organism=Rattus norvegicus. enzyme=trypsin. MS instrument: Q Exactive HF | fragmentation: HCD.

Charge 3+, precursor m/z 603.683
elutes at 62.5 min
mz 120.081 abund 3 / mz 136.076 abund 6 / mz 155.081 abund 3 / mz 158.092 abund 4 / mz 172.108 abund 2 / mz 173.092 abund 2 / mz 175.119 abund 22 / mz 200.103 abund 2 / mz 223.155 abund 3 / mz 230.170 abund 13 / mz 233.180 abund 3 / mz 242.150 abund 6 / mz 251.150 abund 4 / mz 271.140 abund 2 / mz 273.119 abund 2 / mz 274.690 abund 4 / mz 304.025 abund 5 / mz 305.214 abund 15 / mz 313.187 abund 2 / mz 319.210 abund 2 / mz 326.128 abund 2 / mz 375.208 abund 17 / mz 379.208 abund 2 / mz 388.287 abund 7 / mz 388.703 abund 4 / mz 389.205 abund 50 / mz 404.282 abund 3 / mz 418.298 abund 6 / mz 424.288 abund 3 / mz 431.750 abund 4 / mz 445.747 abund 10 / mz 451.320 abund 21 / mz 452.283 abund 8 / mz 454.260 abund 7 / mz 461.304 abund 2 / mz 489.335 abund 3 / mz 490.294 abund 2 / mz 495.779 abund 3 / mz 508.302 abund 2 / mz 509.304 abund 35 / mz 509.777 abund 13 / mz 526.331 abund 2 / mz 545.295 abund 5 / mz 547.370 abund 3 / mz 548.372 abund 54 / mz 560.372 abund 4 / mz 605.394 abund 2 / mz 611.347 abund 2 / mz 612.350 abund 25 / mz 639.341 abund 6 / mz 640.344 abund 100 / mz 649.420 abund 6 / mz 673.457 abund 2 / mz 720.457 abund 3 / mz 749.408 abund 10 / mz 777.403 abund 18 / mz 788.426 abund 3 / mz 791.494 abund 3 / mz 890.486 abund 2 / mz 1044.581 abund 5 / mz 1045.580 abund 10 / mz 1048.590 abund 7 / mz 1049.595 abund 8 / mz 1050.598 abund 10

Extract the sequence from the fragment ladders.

The precursor ion (m/z 603.683, charge 3+) has a neutral mass of 1808.027 Da.

Starting from water plus a proton (19.018), the y series reads from the C-terminus:
y1 451.320: +432.302 = K(+304.21)
y2 548.372: +97.052 = P
y3 649.420: +101.048 = T
y4 720.457: +71.037 = A
y5 791.494: +71.037 = A
Beyond the last y ion, up to the whole peptide (MH+): 1017.54 = a gap of unknown composition

b series from the N-terminal end, starting value H+ (1.007):
b1 452.283: +451.276 = F with the terminal +304.21
b2 509.304: +57.021 = G
b3 640.344: +131.040 = M
b4 777.403: +137.059 = H
b5 890.486: +113.083 = L/I

Given the precursor mass, the b ion at 890.486 and the y ion at 791.494 break bonds that are 128.06 apart: Q

Peptide: [TMTpro]-FGMHLQAATPK[TMTpro] | calculated mass: 1808.026 Da. Caveat: nothing in these steps tells L from I.

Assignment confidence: 99%
Explained peaks: {"640.344": "b3", "548.372": "y2", "389.205": "b4 2+", "509.304": "b2", "612.350": "a3", "451.320": "y1", "777.403": "b4", "305.214": "whole tag", "509.777": "b6 2+", "749.408": "a4", "445.747": "b5 2+", "452.283": "b1", "649.420": "y3", "242.150": "int LQ", "545.295": "b7 2+", "251.150": "int HL", "274.690": "y2 2+", "155.081": "int AT-H2O", "424.288": "a1", "120.081": "immonium F", "720.457": "y4", "791.494": "y5", "223.155": "int HL-CO", "200.103": "int QA", "313.187": "int LQA", "890.486": "b5", "173.092": "int AT", "172.108": "int QA-CO", "271.140": "int QAA", "379.208": "int HLQ", "326.128": "int GMH"}